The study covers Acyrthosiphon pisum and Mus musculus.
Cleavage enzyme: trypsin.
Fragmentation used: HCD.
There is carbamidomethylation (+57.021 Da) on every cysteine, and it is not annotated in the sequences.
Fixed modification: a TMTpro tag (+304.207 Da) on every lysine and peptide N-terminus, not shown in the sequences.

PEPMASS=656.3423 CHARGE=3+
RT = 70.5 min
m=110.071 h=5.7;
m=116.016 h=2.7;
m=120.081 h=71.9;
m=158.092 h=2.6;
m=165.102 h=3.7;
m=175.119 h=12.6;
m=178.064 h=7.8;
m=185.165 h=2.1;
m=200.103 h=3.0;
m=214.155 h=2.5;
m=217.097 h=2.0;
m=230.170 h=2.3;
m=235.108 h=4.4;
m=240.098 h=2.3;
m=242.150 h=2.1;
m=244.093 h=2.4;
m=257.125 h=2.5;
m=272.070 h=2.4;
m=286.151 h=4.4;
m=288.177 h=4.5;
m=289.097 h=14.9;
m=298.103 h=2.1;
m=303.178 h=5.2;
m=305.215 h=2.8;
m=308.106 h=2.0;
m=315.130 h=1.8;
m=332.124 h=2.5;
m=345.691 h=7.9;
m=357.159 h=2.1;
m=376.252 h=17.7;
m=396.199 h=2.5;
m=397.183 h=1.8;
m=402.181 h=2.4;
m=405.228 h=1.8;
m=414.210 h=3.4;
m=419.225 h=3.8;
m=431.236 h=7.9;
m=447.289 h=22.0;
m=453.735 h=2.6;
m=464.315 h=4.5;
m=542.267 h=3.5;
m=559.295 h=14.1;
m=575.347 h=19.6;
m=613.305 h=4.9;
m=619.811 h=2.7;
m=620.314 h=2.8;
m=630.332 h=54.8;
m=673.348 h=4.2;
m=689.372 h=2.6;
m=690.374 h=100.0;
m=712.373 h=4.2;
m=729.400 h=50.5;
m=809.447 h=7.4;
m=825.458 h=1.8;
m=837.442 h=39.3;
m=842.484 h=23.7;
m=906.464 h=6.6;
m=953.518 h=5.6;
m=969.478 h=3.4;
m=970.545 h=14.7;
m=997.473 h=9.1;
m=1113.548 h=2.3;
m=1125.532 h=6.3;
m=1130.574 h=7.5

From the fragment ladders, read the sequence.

With m/z 656.3423 and charge 3+, the precursor has a neutral mass of 1966.005 Da.

y ions in order from the C-terminus, measured from water plus a proton (19.018):
y1 175.119: +156.101 = R
y2 303.178: +128.059 = Q
y3 431.236: +128.058 = Q
y4 559.295: +128.059 = Q
y5 630.332: +71.037 = A
y6 729.400: +99.068 = V
y7 842.484: +113.084 = L/I
y8 970.545: +128.061 = Q
y9 1130.574: +160.029 = C(+57.02)
From the final y ion to the whole peptide (MH+): 836.44 = an open gap

b ions: N-terminus first, starting mass one proton (1.007):
b1 376.252: +375.245 = A with the terminal +304.21
b2 447.289: +71.037 = A
b3 575.347: +128.058 = Q
b4 690.374: +115.027 = D
b5 837.442: +147.068 = F
b6 997.473: +160.031 = C(+57.02)
b7 1125.532: +128.059 = Q

Record: peptide AAQDFCQLVAQQQR, matched; mass 1966.002 Da, calculated. The steps do not tell L from I, so the letters chosen there are not shown by the ladders.

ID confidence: 99%
Peaks accounted for:
175.119	y1 +R
303.178	y2 +Q
431.236	y3 +Q
559.295	y4 +Q
630.332	y5 +A
729.400	y6 +V
842.484	y7 +L
970.545	y8 +Q
1130.574	y9 +C
376.252	b1 +A
447.289	b2 +A
575.347	b3 +Q
690.374	b4 +D
837.442	b5 +F
997.473	b6 +C
1125.532	b7 +Q
158.092	y1-NH3
286.151	y2-NH3
414.210	y3-NH3
542.267	y4-NH3
613.305	y5-NH3
712.373	y6-NH3
825.458	y7-NH3
953.518	y8-NH3
1113.548	y9-NH3
673.348	b4-NH3
809.447	a5
969.478	a6
200.103	int. AQ
214.155	int. QL-CO
242.150	int. QL
244.093	int. QD
257.125	int. QQ
289.097	int. CQ
308.106	int. FC
315.130	int. AQD
402.181	int. CQL
120.081	Imm-F
305.215	tag ion